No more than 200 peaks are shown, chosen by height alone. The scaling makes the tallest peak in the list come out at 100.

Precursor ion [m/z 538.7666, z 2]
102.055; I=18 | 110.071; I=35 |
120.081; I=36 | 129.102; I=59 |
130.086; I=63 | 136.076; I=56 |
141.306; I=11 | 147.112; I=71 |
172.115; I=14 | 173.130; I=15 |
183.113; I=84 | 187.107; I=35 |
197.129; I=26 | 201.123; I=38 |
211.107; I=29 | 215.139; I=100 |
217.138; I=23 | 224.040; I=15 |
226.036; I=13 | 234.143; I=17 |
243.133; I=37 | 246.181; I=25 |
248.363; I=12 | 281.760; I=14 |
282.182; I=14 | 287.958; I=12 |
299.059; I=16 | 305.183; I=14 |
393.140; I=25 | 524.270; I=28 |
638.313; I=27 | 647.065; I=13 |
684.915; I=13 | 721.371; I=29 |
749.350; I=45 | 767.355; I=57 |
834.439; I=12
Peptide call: (pyro)-QVVENDYVK
Confidence: firm, 99%
Modified residues: cyclisation to pyroglutamate on the N-terminus
Elemental formula: C48H73N11O17
Matched intensity: 52%
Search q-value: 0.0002
Protein: Petrobactin-binding protein YclQ (yclQ, P94421)
Residues: 268-276
Species: Bacillus subtilis
Observed mass: 1075.519 Da
Fragment assignments: y1 147.112; y2 246.181; y4 524.270; y5 638.313; y6 767.355; b2 211.107; y1-H2O 129.102; y1-NH3 130.086; y6-H2O 749.350; a2 183.113; a3 282.182; internal NDY 393.140; E immonium 102.055; Y immonium 136.076

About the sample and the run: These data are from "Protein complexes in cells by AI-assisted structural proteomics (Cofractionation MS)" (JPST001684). Material from Bacillus subtilis subsp. subtilis str. 168 was analysed. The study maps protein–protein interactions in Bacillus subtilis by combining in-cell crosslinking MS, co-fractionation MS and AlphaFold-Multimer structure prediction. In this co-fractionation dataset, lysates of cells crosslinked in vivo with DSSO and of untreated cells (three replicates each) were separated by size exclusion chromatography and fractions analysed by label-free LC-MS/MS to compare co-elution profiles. Digestion enzyme: trypsin. The peptides were measured on Q Exactive.